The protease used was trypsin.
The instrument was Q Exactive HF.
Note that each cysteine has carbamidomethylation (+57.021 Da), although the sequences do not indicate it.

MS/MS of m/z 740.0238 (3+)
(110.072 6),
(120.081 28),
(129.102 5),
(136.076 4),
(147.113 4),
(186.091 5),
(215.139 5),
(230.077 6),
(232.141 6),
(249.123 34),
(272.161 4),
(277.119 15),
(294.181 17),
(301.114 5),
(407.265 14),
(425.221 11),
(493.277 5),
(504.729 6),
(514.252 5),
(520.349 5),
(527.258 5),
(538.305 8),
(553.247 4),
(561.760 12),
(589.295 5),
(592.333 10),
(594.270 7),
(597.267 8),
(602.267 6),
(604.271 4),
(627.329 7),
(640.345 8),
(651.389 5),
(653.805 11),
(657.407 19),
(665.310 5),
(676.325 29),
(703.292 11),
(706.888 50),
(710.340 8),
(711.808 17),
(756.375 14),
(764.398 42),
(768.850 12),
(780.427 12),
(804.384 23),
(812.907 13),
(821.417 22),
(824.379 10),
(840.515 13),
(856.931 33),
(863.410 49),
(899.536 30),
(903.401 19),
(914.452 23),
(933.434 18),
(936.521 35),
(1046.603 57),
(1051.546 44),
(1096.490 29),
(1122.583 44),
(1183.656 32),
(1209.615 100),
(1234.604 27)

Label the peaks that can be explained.
mz,ion
110.072,H immonium
120.081,F immonium
129.102,y1-H2O
147.113,y1
230.077,int ND
249.123,a2
277.119,b2
294.181,y2
301.114,int NDA
407.265,y3
493.277,int LEHL
520.349,y4
527.258,int HFLE
592.333,y9++
657.407,y5
706.888,y12++
764.398,y13++
812.907,y14-NH3++
821.417,y14++
899.536,y7
914.452,y16++
1046.603,y8
1183.656,y9

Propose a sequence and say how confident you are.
{"FENDANN(deam)GTAHFLEHLLFK": "98%"}